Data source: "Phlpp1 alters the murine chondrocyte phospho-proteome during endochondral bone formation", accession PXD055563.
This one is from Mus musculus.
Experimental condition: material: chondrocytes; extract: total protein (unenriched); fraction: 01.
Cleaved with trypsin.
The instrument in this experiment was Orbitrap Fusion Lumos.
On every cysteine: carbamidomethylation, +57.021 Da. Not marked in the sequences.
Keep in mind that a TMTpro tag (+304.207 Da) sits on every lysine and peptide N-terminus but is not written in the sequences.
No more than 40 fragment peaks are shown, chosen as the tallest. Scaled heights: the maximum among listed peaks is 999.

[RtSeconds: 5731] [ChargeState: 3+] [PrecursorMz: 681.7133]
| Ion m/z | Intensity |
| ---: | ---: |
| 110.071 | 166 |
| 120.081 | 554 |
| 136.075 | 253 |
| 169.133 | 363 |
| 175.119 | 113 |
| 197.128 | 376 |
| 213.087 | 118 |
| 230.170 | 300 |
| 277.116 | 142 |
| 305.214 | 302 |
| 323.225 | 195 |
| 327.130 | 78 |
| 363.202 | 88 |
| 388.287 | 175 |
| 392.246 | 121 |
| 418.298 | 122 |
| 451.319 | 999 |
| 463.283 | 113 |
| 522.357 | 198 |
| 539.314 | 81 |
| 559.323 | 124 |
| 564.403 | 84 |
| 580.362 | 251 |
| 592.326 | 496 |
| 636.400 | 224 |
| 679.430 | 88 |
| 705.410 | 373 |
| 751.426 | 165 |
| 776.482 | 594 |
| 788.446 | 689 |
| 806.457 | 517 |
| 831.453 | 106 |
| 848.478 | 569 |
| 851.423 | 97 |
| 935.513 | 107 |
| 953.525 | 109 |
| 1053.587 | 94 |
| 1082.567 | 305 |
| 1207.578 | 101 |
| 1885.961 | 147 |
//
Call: SAELTFELPDNAK
Match confidence: 99%
Could also be: none in contention
Formula: C79[13C]14H149N17[15N]4O29
Explained intensity: 62%
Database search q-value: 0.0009
Protein match: Transmembrane emp24 domain-containing protein 3 (Tmed3, Q78IS1)
Species: Mus musculus
Residues the ladder does not order: none
Interpreted peaks: 120.081 imm. F, 213.087 internal PD, 277.116 internal FE, 305.214 cleaved tag, 327.130 internal PDN, 392.246 b_1, 451.319 y_1, 463.283 b_2, 522.357 y_2, 592.326 b_3, 636.400 y_3, 705.410 b_4, 751.426 y_4, 788.446 b_5-H2O, 806.457 b_5, 831.453 y_5-NH3, 848.478 y_5, 935.513 b_6-H2O, 953.525 b_6, 1082.567 b_7